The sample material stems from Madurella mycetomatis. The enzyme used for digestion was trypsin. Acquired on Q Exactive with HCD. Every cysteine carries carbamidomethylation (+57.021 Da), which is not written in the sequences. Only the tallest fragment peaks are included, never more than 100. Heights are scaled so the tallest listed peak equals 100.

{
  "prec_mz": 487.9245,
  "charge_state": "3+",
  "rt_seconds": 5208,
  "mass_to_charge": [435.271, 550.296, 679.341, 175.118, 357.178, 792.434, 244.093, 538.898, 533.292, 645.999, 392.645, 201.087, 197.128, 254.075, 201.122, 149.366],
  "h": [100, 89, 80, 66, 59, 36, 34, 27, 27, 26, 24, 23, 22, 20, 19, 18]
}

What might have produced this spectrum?
  LDQLAELEDFLR, probability 99%

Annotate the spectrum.
175.118 y1; 201.087 internal-AE; 201.122 a2; 244.093 internal-DQ; 357.178 b3; 435.271 y3; 550.296 y4; 679.341 y5; 792.434 y6

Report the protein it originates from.
Clathrin heavy chain (MMYC01_202947, A0A175WAT4), residues 1188 to 1199.